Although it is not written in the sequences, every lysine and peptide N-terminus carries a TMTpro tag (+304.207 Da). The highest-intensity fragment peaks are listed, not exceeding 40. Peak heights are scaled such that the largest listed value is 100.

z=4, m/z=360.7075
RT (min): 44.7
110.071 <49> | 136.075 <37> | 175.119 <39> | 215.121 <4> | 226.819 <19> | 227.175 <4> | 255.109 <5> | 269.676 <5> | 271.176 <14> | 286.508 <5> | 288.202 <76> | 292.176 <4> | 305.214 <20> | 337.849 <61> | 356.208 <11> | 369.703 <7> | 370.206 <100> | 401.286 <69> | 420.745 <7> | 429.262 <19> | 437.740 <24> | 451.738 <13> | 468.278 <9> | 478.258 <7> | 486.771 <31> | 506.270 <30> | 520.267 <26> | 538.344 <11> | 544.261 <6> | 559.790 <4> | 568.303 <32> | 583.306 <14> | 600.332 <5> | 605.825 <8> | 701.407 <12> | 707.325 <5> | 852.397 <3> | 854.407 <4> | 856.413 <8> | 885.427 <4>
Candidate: YDRYHLIR
Est. probability: 99%
Modified residues: only the fixed ones; Bond coverage: 7 of 7; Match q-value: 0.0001; Order not fixed by the main ion series: none
Identified fragments: 370.206 is b3++, 288.202 is y2, 401.286 is y3, 110.071 is imm. H, 175.119 is y1, 136.075 is imm. Y, 486.771 is y7++, 520.267 is b5++, 305.214 is intact tag, 429.262 is y6++, 271.176 is y2-NH3, 583.306 is b2, 451.738 is b4++, 701.407 is y5, 538.344 is y4, 356.208 is p-H2O++++, 468.278 is b1, 420.745 is y6-NH3++, 478.258 is y7-NH3++, 286.508 is y6+++, 269.676 is y4++, 227.175 is internal-LI

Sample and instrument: Proteolysis was carried out with trypsin. Instrument of acquisition: Orbitrap Fusion Lumos.